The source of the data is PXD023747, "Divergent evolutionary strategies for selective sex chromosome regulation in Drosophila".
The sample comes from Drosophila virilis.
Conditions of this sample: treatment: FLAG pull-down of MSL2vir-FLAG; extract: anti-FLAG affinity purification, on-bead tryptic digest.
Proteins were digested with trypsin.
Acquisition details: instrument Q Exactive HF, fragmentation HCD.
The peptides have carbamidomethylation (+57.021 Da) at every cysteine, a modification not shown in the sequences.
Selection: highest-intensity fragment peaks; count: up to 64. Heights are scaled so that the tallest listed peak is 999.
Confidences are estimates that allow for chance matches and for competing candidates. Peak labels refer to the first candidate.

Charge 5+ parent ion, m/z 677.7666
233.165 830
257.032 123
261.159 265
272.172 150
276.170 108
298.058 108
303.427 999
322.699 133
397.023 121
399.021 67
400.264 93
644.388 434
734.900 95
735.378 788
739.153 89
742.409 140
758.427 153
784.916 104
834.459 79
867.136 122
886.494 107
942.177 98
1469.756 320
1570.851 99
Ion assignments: 233.17 -> a2 | 261.16 -> b2 | 272.17 -> y2 | 276.17 -> FK internal | 322.70 -> y5(2+) | 400.26 -> y3 | 644.39 -> y5 | 735.38 -> y13(2+) | 758.43 -> y6 | 784.92 -> y14(2+) | 886.49 -> y7 | 942.18 -> y24(3+) | 1469.76 -> y13
ID: LFTAQNIMRPQIQFKVPVDNSAQNPFKPR, fairly high, 90%
Modified residues: none | Chemical formula: C153H242N44O41S | Precursor error: +1.2 ppm | Matched intensity: 64% | Backbone bonds with an ion: 9 of 28 | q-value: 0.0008 | Protein match: Exosome complex component 10 homolog (Dvir\GJ23053, B4M173) | Residues: 186-214 | Organism: Drosophila virilis | Measured neutral mass: 3383.797 Da | Order not shown by the fragments: L1-F2, T3-Q5, N6-K15, P17-A22, P25-F26, P28-R29